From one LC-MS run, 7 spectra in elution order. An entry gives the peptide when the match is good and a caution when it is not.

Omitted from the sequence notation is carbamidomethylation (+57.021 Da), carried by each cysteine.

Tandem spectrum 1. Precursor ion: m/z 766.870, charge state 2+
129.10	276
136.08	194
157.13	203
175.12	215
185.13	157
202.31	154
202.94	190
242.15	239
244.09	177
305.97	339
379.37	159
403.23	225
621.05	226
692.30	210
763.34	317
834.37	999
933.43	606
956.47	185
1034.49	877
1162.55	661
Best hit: no confident match

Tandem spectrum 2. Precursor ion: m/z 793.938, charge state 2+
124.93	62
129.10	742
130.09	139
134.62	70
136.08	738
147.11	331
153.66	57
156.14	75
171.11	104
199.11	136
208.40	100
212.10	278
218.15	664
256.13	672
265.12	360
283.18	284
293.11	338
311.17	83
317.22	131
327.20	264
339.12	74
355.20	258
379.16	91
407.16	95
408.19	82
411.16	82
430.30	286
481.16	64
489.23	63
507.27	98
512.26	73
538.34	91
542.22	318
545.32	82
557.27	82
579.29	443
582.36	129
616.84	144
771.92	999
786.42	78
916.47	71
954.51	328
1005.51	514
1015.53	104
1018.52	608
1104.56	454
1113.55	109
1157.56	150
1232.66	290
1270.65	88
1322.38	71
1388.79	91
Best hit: (+26.02)-TAGVKVETTEDLVAK
Probability: 80%
Peak labels:
  129.10 y1-H2O
  130.09 y1-NH3
  147.11 y1
  171.11 a2
  199.11 b2
  218.15 y2
  256.13 b3
  317.22 y3
  327.20 a4
  355.20 b4
  430.30 y4
  545.32 y5
  579.29 b11²⁺
  582.36 b6
  616.84 y11²⁺
  1005.51 y9
  1104.56 y10
  1157.56 b11
  1232.66 y11
  1270.65 b12
  1388.79 y13

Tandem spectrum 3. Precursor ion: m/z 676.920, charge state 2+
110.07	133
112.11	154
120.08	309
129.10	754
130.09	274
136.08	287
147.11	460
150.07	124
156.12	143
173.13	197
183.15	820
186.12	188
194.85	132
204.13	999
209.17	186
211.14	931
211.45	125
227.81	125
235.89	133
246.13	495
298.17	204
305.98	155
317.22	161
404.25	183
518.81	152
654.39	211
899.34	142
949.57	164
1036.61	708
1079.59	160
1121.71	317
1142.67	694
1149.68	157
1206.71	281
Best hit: (+26.02)-IASLSRPVVSLGK
Probability: 80%
Peak labels:
  112.11 a1
  129.10 y1-H2O
  130.09 y1-NH3
  147.11 y1
  183.15 a2
  186.12 y2-H2O
  204.13 y2
  211.14 b2
  298.17 b3
  317.22 y3
  404.25 y4
  518.81 b10²⁺
  654.39 b6
  949.57 b9
  1036.61 b10
  1142.67 y11
  1149.68 b11
  1206.71 b12

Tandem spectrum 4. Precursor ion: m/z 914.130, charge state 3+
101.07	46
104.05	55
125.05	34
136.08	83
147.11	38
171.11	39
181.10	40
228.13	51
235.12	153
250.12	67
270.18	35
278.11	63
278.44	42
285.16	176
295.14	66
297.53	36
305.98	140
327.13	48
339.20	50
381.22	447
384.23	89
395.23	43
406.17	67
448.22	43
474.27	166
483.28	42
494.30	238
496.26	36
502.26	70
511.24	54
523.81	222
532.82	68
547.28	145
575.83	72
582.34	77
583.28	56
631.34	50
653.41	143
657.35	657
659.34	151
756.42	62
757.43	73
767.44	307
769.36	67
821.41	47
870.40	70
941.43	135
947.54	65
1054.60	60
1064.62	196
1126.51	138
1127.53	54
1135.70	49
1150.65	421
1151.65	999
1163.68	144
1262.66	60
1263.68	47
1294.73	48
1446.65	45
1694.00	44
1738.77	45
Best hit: IRVNAVNPTVVMTSMGQATWSDPHK with an M+1 precursor
Probability: 99%
Elemental formula: C118H191N35O36S2
Matched intensity: 38%
Peak labels:
  101.07 Imm-Q
  104.05 Imm-M
  147.11 y1
  285.16 internal-VNA
  381.22 y3
  384.23 b7²⁺
  474.27 b9-H2O²⁺
  483.28 b9²⁺
  496.26 y4
  523.81 b10-H2O²⁺
  532.82 b10²⁺
  582.34 b11²⁺
  583.28 y5
  653.41 b6
  767.44 b7
  769.36 y6
  870.40 y7
  941.43 y8
  947.54 b9-H2O
  1064.62 b10
  1126.51 y10
  1163.68 b11
  1294.73 b12

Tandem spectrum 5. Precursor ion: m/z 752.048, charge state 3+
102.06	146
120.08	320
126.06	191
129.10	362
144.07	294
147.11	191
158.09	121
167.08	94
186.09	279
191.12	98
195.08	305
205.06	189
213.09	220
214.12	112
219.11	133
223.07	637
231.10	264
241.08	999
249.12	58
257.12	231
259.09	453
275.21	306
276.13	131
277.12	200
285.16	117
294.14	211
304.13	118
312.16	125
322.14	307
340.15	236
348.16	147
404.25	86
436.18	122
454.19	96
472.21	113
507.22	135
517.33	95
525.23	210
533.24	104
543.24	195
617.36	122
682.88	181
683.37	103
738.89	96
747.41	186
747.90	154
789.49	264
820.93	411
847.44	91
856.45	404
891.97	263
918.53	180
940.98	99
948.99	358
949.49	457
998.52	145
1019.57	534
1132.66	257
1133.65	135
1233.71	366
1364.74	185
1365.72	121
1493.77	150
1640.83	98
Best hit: (+42.01)-ESVNAAFEMTLTEGSKLEKK
Probability: 80%
Peak labels:
  102.06 Imm-E
  120.08 Imm-F
  129.10 y1-H2O
  144.07 a1
  147.11 y1
  158.09 internal-NA-CO
  186.09 internal-NA
  191.12 internal-AF-CO
  214.12 internal-VN
  219.11 internal-AF
  231.10 a2
  241.08 b2-H2O
  249.12 internal-FE-CO
  257.12 internal-NAA
  259.09 b2
  275.21 y2
  277.12 internal-FE
  285.16 internal-VNA
  340.15 b3-H2O
  348.16 internal-AFE
  404.25 y3
  454.19 b4-H2O
  472.21 b4
  517.33 y4
  525.23 b5-H2O
  543.24 b5
  617.36 y11²⁺
  682.88 y12²⁺
  738.89 y13-NH3²⁺
  747.41 y13²⁺
  789.49 y7
  820.93 y14²⁺
  847.44 y15-H2O²⁺
  856.45 y15²⁺
  891.97 y16²⁺
  918.53 y8
  948.99 y17²⁺
  949.49 y17²⁺+i
  998.52 y18²⁺
  1019.57 y9
  1132.66 y10
  1233.71 y11
  1364.74 y12
  1493.77 y13
  1640.83 y14

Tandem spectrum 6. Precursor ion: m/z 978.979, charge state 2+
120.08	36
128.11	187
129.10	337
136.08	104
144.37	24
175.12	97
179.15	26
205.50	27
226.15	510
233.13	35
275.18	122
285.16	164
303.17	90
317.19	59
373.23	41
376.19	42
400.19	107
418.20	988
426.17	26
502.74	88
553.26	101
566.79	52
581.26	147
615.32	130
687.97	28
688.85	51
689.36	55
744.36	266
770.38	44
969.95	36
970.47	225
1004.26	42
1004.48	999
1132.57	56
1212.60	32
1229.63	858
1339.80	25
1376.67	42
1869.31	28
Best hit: (+42.01)-LFDYFPKPYPNSEAAR
Probability: 85%
Elemental formula: C93H129N21O26
Matched intensity: 89%
Peak labels:
  120.08 Imm-F
  128.11 a1
  136.08 Imm-Y
  175.12 y1
  226.15 internal-PK
  275.18 a2
  285.16 b2-H2O
  303.17 b2
  317.19 y3
  373.23 internal-FPK
  400.19 b3-H2O
  418.20 b3
  502.74 y9²⁺
  553.26 a4
  566.79 y10²⁺
  581.26 b4
  615.32 y11²⁺
  688.85 y12²⁺
  689.36 y12²⁺+i
  744.36 y7
  770.38 y13²⁺
  970.47 parent-NH3²⁺
  1004.48 y9
  1132.57 y10
  1212.60 y11-NH3
  1229.63 y11

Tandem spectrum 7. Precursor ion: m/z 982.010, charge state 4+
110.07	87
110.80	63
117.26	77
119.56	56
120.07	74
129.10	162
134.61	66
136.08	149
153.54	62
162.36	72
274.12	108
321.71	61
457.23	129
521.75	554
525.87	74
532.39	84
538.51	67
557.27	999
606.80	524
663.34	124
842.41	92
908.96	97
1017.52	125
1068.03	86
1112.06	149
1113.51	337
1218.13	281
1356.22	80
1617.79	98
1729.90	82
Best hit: CLKPEDVAEAVIYVLSTPAHIQIGDIQMRPTEQVT with an M+3 precursor
Probability: 80%
Peak labels:
  110.07 Imm-H
  120.07 y1
  136.08 Imm-Y
  274.12 b2
  457.23 b8²⁺
  521.75 b9²⁺
  557.27 b10²⁺
  606.80 b11²⁺
  663.34 b12²⁺
  842.41 b7
  1017.52 y18²⁺
  1218.13 b22²⁺

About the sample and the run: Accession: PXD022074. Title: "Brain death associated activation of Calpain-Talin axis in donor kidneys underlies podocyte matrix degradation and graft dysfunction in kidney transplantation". Source organism: Homo sapiens. Conditions of this sample: run type: fraction series; material: kidney cortex biopsy, pooled; fraction: gel slice 18. Protease: trypsin. Data acquired on Q Exactive HF.